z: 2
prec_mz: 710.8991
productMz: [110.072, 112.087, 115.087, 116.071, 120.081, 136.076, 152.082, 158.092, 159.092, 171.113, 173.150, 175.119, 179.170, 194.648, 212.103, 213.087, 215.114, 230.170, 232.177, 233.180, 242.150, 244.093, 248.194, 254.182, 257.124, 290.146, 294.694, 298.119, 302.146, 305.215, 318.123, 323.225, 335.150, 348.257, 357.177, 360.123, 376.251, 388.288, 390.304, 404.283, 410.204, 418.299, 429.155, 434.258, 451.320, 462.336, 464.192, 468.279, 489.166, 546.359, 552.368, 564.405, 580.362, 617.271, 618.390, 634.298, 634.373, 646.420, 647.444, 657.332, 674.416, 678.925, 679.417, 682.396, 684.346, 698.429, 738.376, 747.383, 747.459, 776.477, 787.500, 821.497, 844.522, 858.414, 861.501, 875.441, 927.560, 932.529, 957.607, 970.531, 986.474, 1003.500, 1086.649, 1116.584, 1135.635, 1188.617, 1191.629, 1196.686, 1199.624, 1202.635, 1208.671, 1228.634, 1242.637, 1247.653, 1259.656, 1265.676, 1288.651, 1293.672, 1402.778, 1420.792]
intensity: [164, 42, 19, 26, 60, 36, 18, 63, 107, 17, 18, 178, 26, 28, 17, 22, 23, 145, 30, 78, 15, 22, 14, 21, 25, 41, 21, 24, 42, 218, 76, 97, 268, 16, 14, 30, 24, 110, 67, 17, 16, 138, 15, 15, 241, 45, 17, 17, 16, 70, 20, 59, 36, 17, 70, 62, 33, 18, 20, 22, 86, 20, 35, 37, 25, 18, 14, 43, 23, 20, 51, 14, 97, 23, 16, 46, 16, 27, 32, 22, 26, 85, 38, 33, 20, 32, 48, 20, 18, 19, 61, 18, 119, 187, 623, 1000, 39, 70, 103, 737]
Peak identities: 1420.792 is parent, 335.150 is y2, 305.215 is cleaved tag, 175.119 is y1, 418.299 is b1, 844.522 is b5, 674.416 is b3, 1003.500 is y8, 318.123 is y2-NH3, 546.359 is b2, 390.304 is a1, 158.092 is y1-NH3, 634.298 is y5, 787.500 is b4, 875.441 is y7, 747.383 is y6, 112.087 is Imm-R-NH3, 1086.649 is b7, 957.607 is b6, 986.474 is y8-NH3, 858.414 is y7-NH3, 646.420 is a3, 464.192 is y3, 617.271 is y5-NH3
Proposed peptides:
  [TMTpro]-LQQLGLEC[Carbamidomethyl]R (very high)
Theoretical neutral mass: 1419.7829 Da | Error: +0.5 ppm | Bonds covered: 8 of 8 | Protein: Na(+)/H(+) exchange regulatory cofactor NHE-RF (SLC9A3R1, A0A9F2WIJ0) | Location: 100-108 | Protein's organism: Python bivittatus

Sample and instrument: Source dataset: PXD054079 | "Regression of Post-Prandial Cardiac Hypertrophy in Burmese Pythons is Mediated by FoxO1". Sample species: Python bivittatus. Sample conditions: material: heart ventricle tissue; mixed: pooled feeding timepoints (TMT multiplex). The enzyme used for digestion was trypsin. Spectra were acquired on Q Exactive HF-X. Fragment peaks have been charge-reduced to 1+ wherever their charge could be determined.